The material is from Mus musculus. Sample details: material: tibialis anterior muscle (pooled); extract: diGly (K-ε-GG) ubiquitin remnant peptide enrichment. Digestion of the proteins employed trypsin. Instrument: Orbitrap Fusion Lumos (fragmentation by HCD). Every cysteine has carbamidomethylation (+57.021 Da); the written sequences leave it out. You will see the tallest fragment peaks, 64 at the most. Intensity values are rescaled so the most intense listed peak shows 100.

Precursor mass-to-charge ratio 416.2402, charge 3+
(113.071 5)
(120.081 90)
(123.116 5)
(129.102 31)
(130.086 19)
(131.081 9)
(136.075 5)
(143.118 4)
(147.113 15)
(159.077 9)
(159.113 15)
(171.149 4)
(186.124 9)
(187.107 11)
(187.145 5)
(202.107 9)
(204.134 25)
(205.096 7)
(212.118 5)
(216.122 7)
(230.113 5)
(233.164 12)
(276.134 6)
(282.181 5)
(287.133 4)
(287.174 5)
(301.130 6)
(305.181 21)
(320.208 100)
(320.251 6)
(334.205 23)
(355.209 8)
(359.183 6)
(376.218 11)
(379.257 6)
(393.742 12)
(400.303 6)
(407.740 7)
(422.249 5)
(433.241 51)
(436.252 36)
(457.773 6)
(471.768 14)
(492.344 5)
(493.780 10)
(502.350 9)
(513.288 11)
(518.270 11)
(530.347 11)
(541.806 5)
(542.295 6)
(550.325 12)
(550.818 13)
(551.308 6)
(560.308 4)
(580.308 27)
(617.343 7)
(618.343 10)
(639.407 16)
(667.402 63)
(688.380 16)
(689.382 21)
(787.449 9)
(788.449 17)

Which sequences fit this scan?
FIRIHFGATGK (confidence 99%)

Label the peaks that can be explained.
120.081 Imm-F
667.402 b5
433.241 y5
436.252 b7++
129.102 y1-H2O
580.308 y6
204.134 y2
334.205 b5++
305.181 y3
130.086 y1-NH3
639.407 a5
147.113 y1
471.768 b8++
233.164 a2
550.325 y10++
530.347 b4
376.218 y4
187.107 y2-NH3
513.288 b9-H2O++
493.780 y9++
502.350 a4
186.124 y2-H2O
407.740 b6++
205.096 internal-FG
542.295 b10-NH3++
359.183 y7++
276.134 internal-FGA
230.113 internal-GAT
287.174 y3-H2O
287.133 internal-GATG
Likely co-fragmented peptide: GTLSVVAVYHAK (3+), giving b2 159.077, y3 355.209, y4 518.270, y5 617.343, y6 688.380, y7 787.449